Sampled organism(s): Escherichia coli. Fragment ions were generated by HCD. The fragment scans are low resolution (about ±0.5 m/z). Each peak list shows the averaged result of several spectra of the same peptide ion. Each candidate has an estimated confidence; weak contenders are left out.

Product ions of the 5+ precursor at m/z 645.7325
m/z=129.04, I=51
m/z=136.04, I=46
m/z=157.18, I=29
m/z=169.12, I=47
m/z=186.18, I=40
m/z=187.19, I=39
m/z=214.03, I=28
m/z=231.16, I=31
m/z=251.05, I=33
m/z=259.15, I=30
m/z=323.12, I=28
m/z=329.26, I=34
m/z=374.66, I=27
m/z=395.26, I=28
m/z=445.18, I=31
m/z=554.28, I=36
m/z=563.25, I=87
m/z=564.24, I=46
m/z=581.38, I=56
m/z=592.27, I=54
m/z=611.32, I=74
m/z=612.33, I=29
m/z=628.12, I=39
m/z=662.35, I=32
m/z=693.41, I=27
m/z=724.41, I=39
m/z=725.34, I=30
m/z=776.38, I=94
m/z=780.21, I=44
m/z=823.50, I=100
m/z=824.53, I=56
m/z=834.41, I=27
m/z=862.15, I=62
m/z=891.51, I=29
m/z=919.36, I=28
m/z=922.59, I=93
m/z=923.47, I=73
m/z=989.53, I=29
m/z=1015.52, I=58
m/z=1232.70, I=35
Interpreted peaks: y4 = 445.18, y5 = 592.27, y6 = 693.41, y11 = 1232.70, b2 = 214.03, b3 = 329.26, b5 = 563.25, b6 = 662.35, b7 = 776.38, b9 = 989.53, a2 = 186.18, a1 or y1-H2O = 129.04, Y immonium = 136.04
Best match: RGDYAVNVNYNVQNAGEKPLEISTFGQLK
Confidence: 0.90
Modified residues: none
Chemical formula: C142H222N40O46
Theoretical neutral mass: 3223.6262 Da
Backbone bonds with an ion: 10 of 28